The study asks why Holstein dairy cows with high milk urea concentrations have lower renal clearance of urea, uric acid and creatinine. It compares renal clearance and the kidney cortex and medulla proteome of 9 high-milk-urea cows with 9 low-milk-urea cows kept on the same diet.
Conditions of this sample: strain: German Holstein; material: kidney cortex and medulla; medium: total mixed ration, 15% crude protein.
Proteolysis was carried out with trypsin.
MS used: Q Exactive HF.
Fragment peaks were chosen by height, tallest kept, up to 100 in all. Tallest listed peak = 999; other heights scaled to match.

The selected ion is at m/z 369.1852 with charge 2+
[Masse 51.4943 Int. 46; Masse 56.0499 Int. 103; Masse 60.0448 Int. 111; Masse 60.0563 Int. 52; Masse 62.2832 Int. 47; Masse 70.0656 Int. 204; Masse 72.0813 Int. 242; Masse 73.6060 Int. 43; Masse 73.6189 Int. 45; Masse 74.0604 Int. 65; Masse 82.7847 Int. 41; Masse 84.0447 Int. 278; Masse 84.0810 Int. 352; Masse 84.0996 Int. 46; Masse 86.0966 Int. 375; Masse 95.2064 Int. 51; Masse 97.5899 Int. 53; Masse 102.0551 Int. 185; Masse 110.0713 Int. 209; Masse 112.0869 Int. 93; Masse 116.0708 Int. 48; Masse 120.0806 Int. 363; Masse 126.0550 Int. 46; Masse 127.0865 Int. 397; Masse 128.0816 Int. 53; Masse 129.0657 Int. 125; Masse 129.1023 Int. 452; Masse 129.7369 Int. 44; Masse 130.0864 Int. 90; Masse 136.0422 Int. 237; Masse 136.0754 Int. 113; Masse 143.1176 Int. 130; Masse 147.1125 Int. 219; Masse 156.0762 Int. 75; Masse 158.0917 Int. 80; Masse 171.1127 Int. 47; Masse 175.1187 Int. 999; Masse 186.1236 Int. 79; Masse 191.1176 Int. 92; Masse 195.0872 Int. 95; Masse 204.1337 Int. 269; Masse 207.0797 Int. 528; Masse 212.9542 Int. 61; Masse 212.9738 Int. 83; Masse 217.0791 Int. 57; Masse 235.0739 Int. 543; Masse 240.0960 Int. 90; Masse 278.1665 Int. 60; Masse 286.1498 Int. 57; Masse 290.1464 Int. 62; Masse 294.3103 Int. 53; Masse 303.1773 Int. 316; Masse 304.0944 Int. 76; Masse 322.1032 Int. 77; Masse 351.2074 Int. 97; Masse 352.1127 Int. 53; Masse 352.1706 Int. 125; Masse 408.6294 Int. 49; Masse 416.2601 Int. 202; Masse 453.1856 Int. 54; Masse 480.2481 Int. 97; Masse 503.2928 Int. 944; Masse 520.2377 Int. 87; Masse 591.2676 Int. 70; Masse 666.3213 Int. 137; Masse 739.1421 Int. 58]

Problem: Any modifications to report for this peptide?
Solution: Affirmative: dioxidation on M2.

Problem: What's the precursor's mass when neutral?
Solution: Neutral mass: 736.356 Da; formula: (m/z − 1.00728) × 2.

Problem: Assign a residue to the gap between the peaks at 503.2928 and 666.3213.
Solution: A difference of 163.0285 is observed; it matches methionine (M) with dioxidation, residue mass 163.0303.

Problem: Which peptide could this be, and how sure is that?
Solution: AM[Dioxidation]SIGAR
P(correct): 90%

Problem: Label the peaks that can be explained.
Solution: imm(S) at 60.0448, imm(L/I) at 86.0966, imm(R-17) at 112.0869, internal GA at 129.0657, internal IG-28 at 143.1176, y_1-17 at 158.0917, internal IG at 171.1127, y_1 at 175.1187, a_2 at 207.0797, b_2 at 235.0739, y_3-17 at 286.1498, y_3 at 303.1773, b_3-18 at 304.0944, b_3 at 322.1032, y_4 at 416.2601, y_5 at 503.2928, y_6 at 666.3213